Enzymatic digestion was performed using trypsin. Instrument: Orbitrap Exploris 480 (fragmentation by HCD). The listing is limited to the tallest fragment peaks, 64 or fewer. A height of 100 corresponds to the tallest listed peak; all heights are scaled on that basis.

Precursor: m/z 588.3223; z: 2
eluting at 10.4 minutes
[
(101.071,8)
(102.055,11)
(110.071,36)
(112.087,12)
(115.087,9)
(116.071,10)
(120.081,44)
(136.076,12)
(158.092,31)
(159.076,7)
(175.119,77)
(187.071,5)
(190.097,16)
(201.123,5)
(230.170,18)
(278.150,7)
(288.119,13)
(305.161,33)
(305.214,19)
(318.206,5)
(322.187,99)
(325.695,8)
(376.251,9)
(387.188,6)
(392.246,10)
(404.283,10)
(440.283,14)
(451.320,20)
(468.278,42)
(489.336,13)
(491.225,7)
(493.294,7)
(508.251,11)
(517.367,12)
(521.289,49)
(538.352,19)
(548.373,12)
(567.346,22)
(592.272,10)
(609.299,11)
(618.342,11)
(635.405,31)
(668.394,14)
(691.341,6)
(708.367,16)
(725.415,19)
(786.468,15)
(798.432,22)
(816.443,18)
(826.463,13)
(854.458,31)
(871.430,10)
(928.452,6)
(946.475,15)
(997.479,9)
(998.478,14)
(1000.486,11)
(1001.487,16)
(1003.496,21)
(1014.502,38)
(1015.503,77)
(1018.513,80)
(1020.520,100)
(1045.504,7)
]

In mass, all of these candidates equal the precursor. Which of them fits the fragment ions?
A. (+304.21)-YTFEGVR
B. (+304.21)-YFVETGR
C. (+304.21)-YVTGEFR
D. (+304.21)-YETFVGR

C, which is (+304.21)-YVTGEFR. b and y ions matched: 3 for A, 3 for B, 10 for C and 3 for D.

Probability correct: 99%
Assignments:
| m/z | ion |
|---|---|
| 102.055 | imm(E) |
| 112.087 | imm(R-NH3) |
| 120.081 | imm(F) |
| 136.076 | imm(Y) |
| 158.092 | y1-NH3 |
| 175.119 | y1 |
| 288.119 | int(TGE) |
| 305.161 | y2-NH3 |
| 305.214 | whole tag |
| 322.187 | y2 |
| 387.188 | int(VTGE) |
| 440.283 | a1 |
| 468.278 | b1 |
| 491.225 | y4-NH3 |
| 508.251 | y4 |
| 567.346 | b2 |
| 592.272 | y5-NH3 |
| 609.299 | y5 |
| 668.394 | b3 |
| 691.341 | y6-NH3 |
| 708.367 | y6 |
| 725.415 | b4 |
| 826.463 | a5 |
| 854.458 | b5 |